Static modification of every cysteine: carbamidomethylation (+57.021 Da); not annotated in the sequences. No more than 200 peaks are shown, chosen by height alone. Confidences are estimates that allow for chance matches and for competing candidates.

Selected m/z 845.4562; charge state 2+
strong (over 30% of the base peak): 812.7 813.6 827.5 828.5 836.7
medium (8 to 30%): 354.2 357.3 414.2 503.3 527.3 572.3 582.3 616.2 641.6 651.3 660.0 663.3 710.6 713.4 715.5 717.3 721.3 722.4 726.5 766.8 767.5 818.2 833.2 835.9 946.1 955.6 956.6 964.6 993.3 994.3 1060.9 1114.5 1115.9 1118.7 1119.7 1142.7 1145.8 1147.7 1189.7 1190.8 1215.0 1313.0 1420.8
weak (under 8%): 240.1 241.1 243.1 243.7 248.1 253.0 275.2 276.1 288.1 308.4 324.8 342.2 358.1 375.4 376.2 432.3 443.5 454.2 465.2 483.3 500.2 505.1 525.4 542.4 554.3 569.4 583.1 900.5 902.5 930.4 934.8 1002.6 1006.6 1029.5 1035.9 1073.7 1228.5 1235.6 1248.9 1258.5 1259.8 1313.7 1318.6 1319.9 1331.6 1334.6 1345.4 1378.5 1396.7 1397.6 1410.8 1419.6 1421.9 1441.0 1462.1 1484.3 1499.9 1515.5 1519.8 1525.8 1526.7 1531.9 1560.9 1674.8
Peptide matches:
1) [+42.0106]-DLTEAYKTQALGPLK - fairly confident, 85%
Modifications: acetylation on the N-terminus
Formula: C76H124N18O25
Calculated monoisotopic mass: 1688.8985 Da
Precursor error: -0.4 ppm
Intensity explained: 33%
Bond coverage: 9 of 14
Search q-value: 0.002
From protein: Nuclear receptor corepressor 2 (NCOR2, Q9Y618)
Taxon: Homo sapiens
Order taken from the database: D1-L2, Q9-A10, L11-G12, P13-K15
Ion assignments:
ion	m/z
y3	357.3
y5	527.3
y7	726.5
y8	827.5
y9	955.6
y10	1118.7
y11	1189.7
y12^2	660.0
y13^2	710.6
b5	572.3
b8	964.6
b10^2	582.3
b3-H2O	354.2
b4-H2O	483.3
b5-H2O	554.3
b6-H2O	717.3
b14-H2O	1525.8
y4 or y8^2	414.2
precursor-H2O^2	836.7
y8 iso1	828.5
y9 iso1	956.6
b14-H2O iso1	1526.7

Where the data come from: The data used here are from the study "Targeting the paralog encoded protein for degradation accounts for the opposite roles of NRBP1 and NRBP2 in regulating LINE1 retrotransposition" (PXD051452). The sample was obtained from Homo sapiens. Sample details: strain: MCF-7; material: cells; extract: immunoprecipitate, in-gel trypsin digest. The peptides come from proteins digested with trypsin. Fragments were measured at unit resolution, so match them within 0.5 m/z.